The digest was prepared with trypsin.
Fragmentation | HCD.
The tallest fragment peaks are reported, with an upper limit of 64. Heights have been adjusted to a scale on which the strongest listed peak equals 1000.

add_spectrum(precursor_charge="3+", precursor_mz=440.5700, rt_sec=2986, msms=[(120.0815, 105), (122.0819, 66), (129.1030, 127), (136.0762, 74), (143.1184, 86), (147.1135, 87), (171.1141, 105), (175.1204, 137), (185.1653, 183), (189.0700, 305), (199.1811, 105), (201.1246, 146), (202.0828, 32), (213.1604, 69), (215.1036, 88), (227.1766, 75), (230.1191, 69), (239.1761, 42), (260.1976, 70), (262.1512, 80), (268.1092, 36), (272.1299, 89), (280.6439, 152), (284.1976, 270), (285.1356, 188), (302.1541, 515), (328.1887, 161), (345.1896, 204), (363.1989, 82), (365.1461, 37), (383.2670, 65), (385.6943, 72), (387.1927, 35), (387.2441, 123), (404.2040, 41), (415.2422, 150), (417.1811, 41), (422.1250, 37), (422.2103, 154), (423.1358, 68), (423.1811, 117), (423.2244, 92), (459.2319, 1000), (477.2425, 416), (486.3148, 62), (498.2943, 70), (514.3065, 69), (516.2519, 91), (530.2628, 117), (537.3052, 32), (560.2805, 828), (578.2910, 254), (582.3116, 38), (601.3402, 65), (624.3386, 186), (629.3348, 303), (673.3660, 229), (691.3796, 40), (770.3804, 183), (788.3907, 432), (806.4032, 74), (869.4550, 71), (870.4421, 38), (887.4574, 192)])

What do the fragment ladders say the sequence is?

Since the precursor at m/z 440.5700 has charge 3+, its neutral mass is 1318.688 Da.

y fragments, read from the C-terminus, starting with one water and one proton (19.018):
y1 175.1204: +156.1026 = R
y2 262.1512: +87.0308 = S
y3 363.1989: +101.0477 = T
y4 477.2425: +114.0436 = N
y5 578.2910: +101.0485 = T
y6 691.3796: +113.0886 = L/I
y7 806.4032: +115.0236 = D
Step from the last y ion to MH+: 513.29 = a gap, not read here

b ladder (N-terminus first), start = proton (1.007):
b2 189.0700: +188.0627 = a gap, perhaps G + M, or S + T
b3 302.1541: +113.0841 = L/I
b4 415.2422: +113.0881 = L/I
b5 514.3065: +99.0643 = V
b6 629.3348: +115.0283 = D

So far the sequence reads <gap 188.0627>LLVDLTNTSR, with masses in place of the unread parts. I and L are not distinguished.

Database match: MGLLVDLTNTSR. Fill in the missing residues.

188.0627 Da is MG, whose residues add up to 188.062.
Peptide mass: 1318.691 Da (calculated).

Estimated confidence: 90%
Labelled peaks:
143.1184,int GL-CO
171.1141,int GL
175.1204,y1
185.1653,int LV-CO
189.0700,b2
199.1811,int LL-CO
213.1604,int LV
215.1036,int VD
227.1766,int LL
230.1191,y4-H2O++
262.1512,y2
280.6439,y5-H2O++
284.1976,int GLL
302.1541,b3
328.1887,int LVD
345.1896,y3-H2O
363.1989,y3
383.2670,int GLLV
387.2441,a4
415.2422,b4
459.2319,y4-H2O
477.2425,y4
486.3148,a5
514.3065,b5
560.2805,y5-H2O
578.2910,y5
601.3402,a6
629.3348,b6
673.3660,y6-H2O
691.3796,y6
788.3907,y7-H2O
806.4032,y7
887.4574,y8-H2O